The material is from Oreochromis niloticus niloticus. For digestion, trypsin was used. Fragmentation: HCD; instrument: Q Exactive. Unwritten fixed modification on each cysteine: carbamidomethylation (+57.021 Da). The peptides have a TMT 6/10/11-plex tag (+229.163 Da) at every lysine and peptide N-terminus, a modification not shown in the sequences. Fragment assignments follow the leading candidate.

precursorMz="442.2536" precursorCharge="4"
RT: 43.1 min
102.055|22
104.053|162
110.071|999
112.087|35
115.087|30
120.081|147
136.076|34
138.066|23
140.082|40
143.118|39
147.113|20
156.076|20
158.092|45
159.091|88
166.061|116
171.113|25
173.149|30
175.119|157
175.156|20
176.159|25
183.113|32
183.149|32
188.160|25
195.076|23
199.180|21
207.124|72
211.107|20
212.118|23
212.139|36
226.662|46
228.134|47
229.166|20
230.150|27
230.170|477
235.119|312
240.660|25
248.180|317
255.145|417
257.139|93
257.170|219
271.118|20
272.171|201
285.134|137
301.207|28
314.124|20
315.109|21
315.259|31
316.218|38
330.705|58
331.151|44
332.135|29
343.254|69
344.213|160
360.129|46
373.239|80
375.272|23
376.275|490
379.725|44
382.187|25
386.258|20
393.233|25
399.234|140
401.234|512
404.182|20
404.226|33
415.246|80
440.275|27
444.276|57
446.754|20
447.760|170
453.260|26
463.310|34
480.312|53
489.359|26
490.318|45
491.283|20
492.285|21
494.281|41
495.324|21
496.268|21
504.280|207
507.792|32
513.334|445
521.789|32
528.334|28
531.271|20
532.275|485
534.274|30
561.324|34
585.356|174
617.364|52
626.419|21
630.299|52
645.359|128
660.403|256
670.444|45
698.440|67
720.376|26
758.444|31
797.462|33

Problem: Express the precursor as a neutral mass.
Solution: Computed: 1764.985 Da. Method: (m/z − 1.00728) × 4.

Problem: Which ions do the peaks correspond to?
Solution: 376.275 is y1 | 513.334 is y2 | 257.170 is y2++ | 660.403 is y3 | 330.705 is y3++ | 797.462 is y4 | 399.234 is y4++ | 447.760 is y5++ | 561.324 is y7++ | 344.213 is b1 | 401.234 is b2 | 532.275 is b3 | 645.359 is b4 | 758.444 is b5 | 495.324 is y2-H2O | 496.268 is y6-NH3++ | 316.218 is a1 | 373.239 is a2 | 504.280 is a3 | 617.364 is a4 | 207.124 is int PH-CO | 228.134 is int LN | 235.119 is int PH | 257.139 is int HF-CO | 285.134 is int HF | 382.187 is int PHF | 104.053 is immonium M | 110.071 is immonium H | 120.081 is immonium F | 230.170 is tag ion

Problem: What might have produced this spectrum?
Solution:
1. NGMILNPHFHK, high, 99%

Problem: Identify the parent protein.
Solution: 60S ribosomal protein L13 (RPL13, I3JF29), residues 6 to 16.